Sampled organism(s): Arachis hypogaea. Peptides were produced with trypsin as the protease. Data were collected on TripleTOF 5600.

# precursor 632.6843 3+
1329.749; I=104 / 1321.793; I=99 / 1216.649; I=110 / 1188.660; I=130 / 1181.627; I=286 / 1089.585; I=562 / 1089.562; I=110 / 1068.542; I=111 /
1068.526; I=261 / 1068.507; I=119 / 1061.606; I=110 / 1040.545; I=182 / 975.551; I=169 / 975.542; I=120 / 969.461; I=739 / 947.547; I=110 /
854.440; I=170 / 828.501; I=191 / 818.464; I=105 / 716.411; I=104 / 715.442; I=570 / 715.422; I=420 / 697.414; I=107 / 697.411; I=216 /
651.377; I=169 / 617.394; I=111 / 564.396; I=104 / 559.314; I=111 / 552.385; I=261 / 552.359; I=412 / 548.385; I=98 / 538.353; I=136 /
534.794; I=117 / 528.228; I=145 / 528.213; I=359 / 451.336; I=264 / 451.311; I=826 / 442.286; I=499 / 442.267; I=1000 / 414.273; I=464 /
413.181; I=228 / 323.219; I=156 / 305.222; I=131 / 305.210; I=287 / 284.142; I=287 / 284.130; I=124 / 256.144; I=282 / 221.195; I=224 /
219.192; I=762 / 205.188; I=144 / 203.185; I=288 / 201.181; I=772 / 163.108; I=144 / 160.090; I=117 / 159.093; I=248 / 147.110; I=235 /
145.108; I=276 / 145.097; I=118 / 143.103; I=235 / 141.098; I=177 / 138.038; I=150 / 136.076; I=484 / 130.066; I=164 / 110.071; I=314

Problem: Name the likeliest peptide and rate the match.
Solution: [iTRAQ8plex]-HPWEDVLYTK[iTRAQ8plex] (99%)

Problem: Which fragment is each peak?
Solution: 110.071 = H immonium; 136.076 = Y immonium; 159.093 = W immonium; 305.210 = intact tag; 414.273 = a1; 442.267 = b1; 451.311 = y1; 552.359 = y2; 697.411 = a3; 697.414 = y3-18; 715.422 = y3; 828.501 = y4; 854.440 = b4; 969.461 = b5; 1068.542 = b6; 1181.627 = b7

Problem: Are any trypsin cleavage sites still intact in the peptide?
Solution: No, none.